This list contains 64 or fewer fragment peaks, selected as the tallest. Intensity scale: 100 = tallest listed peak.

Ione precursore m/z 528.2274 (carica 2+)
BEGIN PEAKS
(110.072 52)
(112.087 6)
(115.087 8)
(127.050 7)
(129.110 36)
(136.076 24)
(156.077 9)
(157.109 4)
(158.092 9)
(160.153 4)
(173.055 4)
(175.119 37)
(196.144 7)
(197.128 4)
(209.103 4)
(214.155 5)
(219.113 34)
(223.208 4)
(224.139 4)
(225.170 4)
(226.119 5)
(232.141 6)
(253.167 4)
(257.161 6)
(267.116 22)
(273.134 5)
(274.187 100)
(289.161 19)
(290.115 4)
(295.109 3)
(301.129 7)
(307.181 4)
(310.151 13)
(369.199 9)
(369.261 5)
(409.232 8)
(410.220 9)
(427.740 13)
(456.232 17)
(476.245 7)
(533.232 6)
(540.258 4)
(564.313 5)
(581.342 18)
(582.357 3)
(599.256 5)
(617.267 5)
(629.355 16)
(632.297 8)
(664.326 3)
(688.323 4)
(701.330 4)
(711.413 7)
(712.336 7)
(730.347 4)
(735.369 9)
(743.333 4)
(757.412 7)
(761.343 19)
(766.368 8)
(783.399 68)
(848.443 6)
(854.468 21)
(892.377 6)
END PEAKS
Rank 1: YMEVEDNR
Chance of being right: 0.99
Close rivals: none
Elemental formula: C43H66N12O17S
Mass error: +1.2 ppm
Explained intensity: 21%
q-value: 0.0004
From protein: Aquaporin-4 (AQP4, P55087)
Residues: 277-284
Stretches of unproven order: E5-D6
Assignments: 175.119 (y1), 289.161 (y2), 533.232 (y4), 267.116 (y4++), 632.297 (y5), 761.343 (y6), 892.377 (y7), 295.109 (b2), 157.109 (y1-H2O), 158.092 (y1-NH3), 743.333 (y6-H2O), 112.087 (immonium R-NH3), 136.076 (immonium Y)

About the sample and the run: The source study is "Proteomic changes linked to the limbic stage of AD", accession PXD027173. Sampled organism(s): Homo sapiens. Experimental condition: material: brain tissue, entorhinal cortex; clinical group: Alzheimer's disease (Braak stage III-IV); extract: NAS-d3 chemical acetylation, unenriched peptides (global proteome and acetylome). Digest: trypsin. Peptides were fragmented with HCD and the spectra were recorded on Q Exactive HF.